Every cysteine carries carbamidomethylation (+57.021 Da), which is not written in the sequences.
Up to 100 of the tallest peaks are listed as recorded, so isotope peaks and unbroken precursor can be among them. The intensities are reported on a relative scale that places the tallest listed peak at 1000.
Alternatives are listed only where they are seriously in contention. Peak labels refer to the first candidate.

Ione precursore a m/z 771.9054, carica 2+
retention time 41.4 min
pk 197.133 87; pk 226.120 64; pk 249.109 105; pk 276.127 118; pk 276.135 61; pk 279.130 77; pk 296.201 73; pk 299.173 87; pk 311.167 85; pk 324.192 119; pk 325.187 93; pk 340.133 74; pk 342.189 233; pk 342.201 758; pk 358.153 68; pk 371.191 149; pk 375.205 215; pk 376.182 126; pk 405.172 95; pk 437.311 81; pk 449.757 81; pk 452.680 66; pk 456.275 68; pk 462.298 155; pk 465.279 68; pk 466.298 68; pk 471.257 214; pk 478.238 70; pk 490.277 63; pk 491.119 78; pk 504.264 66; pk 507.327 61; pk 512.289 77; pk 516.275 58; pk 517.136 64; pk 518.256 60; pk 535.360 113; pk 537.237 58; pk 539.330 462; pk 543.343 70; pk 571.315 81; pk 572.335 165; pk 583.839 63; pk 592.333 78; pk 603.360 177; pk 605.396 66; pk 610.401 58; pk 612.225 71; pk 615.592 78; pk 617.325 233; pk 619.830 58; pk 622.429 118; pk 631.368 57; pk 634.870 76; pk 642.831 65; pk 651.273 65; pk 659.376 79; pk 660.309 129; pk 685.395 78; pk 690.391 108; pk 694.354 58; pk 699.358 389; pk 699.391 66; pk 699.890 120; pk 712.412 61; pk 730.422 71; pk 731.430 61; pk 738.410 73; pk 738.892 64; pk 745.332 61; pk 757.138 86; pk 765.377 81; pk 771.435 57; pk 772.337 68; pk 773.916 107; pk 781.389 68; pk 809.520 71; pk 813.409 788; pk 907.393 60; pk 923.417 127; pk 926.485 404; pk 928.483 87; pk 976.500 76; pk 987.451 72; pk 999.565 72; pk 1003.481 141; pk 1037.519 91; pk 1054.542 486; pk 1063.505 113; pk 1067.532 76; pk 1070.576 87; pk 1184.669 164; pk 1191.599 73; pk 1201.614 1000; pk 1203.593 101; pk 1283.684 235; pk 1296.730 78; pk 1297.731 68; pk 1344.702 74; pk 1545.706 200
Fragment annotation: b3-H2O at 324.192 | b3 at 342.201 | b4-H2O at 471.257 | y5 at 539.330 | b5 at 617.325 | y6 at 699.358 | y7 at 813.409 | y8 at 926.485 | b8-NH3 at 987.451 | y9-NH3 at 1037.519 | y9 at 1054.542 | y10 at 1201.614
Match: EIVFQLNCPVPAR
Confidence in the match: 99%
Alternatives: -
Modifications: only the fixed ones; Formula: C69H111N19O19S; Calculated mass: 1541.8024 Da; Matched intensity: 39%; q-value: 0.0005; Protein's organism: Caulobacter vibrioides; Residues whose order the peaks leave open: E1-V3, P9-R13

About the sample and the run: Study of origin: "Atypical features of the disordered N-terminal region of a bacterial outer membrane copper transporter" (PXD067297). Source species: Caulobacter vibrioides NA1000. Recorded for this sample: strain: NA1000; medium: PYE. Digestion: trypsin. Run on timsTOF Pro.